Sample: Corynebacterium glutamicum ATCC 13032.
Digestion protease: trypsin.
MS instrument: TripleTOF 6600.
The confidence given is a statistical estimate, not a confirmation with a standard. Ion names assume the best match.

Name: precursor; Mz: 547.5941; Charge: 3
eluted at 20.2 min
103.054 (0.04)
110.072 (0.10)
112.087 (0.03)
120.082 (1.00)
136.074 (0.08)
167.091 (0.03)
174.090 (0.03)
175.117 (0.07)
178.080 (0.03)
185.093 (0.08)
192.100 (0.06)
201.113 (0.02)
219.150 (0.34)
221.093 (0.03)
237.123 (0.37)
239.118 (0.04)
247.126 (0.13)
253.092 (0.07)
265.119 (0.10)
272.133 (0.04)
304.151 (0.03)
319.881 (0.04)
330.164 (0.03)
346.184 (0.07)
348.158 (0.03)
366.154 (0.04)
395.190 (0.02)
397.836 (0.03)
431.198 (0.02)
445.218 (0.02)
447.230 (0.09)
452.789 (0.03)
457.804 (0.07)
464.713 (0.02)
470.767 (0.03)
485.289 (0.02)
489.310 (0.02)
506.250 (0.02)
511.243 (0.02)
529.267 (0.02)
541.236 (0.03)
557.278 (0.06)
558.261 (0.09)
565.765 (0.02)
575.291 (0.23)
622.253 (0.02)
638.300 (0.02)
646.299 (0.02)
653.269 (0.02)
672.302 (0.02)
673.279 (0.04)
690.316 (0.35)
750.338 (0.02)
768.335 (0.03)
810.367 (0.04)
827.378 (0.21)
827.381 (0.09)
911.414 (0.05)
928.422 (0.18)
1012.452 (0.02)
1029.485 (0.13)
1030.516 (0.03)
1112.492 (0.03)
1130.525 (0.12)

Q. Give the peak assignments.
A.
  175.12 y1
  346.18 y3
  447.23 y4
  575.29 y5
  690.32 y6
  827.38 y7
  928.42 y8
  464.71 y8²⁺
  1029.49 y9
  1130.53 y10
  565.77 y10²⁺
  272.13 y2-NH3
  557.28 y5-H2O
  558.26 y5-NH3
  672.30 y6-H2O
  673.28 y6-NH3
  911.41 y8-NH3
  1012.45 y9-NH3
  1112.49 y10-H2O
  638.30 y11-H2O²⁺
  219.15 a2
  237.12 int(TY-CO)
  253.09 int(HD)
  265.12 int(TY)
  304.15 int(TTT)
  110.07 imm H
  112.09 imm R-NH3
  120.08 imm F
  136.07 imm Y

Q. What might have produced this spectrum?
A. FVTYTTTHDQTGNR 99%